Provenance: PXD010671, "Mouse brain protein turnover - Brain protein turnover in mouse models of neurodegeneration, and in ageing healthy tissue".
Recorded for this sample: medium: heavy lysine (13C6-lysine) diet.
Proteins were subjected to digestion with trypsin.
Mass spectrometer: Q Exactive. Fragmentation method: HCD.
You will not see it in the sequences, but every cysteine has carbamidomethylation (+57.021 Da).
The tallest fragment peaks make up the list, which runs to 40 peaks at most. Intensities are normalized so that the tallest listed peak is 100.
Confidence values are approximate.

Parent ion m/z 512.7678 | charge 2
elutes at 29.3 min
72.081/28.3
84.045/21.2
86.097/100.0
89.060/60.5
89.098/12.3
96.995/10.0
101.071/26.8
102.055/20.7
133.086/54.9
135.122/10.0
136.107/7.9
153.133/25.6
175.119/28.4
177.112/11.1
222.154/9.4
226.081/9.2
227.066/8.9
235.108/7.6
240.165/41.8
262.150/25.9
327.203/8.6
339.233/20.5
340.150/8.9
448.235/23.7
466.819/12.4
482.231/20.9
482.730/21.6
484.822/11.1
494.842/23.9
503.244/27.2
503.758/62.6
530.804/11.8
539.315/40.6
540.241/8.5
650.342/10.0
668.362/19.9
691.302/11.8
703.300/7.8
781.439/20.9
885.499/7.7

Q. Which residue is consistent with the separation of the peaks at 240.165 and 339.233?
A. The distance between the peaks is 99.068, which fits the residue mass of valine (V), 99.068.

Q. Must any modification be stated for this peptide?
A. Yes, the peptide bears a heavy SILAC label on K9.

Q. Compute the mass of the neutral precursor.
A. 1023.521 Da [(m/z − 1.00728) × 2].

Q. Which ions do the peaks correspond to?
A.
153.133: y1
240.165: y2
339.233: y3
539.315: y5
668.362: y6
781.439: y7
135.122: y1-H2O
136.107: y1-NH3
222.154: y2-H2O
650.342: y6-H2O
226.081: b2-H2O
227.066: b2-NH3
340.150: b3-NH3
101.071: a1
503.758: prec-H2O++
72.081: immonium V
84.045: immonium E-H2O
86.097: immonium L/I
102.055: immonium E

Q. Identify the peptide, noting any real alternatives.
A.
#1 QDLEAEVSK[Label:13C(6)], high

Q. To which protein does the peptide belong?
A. Protein diaphanous homolog 1 (Diaph1, O08808), residues 526 to 534.

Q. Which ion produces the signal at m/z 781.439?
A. It is y7 at m/z 781.439: the last 7 residues (LEAEVSK), charge 1+.